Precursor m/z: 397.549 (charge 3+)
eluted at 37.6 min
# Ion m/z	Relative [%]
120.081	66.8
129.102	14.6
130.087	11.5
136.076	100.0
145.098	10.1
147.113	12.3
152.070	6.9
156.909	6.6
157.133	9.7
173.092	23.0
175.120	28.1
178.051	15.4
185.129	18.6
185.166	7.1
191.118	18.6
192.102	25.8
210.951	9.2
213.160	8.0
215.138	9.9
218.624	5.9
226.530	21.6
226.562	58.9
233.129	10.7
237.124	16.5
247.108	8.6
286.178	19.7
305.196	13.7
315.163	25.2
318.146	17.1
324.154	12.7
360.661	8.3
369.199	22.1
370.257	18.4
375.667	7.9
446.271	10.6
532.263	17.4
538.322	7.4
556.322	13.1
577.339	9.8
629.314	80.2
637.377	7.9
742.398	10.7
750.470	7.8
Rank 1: YTALLPYGHR (confidence 99%)
PTMs: none
Formula: C56H83N15O14
Bonds covered: 5 of 9
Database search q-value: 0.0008
Source protein: Cytochrome P450 (FOMPIDRAFT_1023064, S8E9Z2)
Location: 109-118
Neutral mass: 1189.625 Da
Residues the ladder does not order: Y1-L4, G8-H9
Peak assignments: immonium Y 136.08; y_1 175.12; a_2 237.12; b_2-H2O 247.11; int(TAL) 286.18; y_5^2+ 315.16; b_3-H2O 318.15; y_3 369.20; y_4 532.26; y_5 629.31; y_6 742.40

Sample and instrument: Organism of origin: Fomitopsis pinicola. The digest was prepared with trypsin. For these measurements the instrument was Orbitrap Exploris 480.